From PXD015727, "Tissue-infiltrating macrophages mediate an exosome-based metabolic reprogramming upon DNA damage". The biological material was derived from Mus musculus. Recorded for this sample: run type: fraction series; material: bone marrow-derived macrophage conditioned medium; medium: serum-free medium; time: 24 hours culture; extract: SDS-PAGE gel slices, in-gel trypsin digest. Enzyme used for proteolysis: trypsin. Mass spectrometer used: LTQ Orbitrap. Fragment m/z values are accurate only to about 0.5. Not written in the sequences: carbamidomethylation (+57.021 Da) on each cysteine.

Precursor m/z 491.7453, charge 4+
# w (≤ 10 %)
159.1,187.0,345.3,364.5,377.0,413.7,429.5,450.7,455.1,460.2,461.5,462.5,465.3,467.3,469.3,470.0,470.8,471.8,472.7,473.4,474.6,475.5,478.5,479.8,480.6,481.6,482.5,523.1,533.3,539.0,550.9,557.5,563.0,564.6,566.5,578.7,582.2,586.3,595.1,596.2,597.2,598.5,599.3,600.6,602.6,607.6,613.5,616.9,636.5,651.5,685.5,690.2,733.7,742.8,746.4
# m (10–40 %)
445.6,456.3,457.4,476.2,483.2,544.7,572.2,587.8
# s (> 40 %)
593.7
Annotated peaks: 593.7 y15^3, 456.3 y4-NH3, 544.7 y14^3, 467.3 y8^2, 564.6 y10^2, 473.4 y4, 187.0 b2, 596.2 b5, 746.4 b13^2, 586.3 y5, 597.2 b5 isotope
Top candidate: GEM[+15.9949]M[+15.9949]DLQHGSLFLKTPK
Reliability: 0.99
Calculated monoisotopic mass: 1962.9543 Da | Error: -1.1 ppm | Intensity explained: 42% | Cleavages seen: 7 of 16 | Precursor neutral mass: 1962.952 Da | Stretches of unproven order: G1-E2, M4-D5, L6-Q7, H8-G9, S10-F12, K14-K17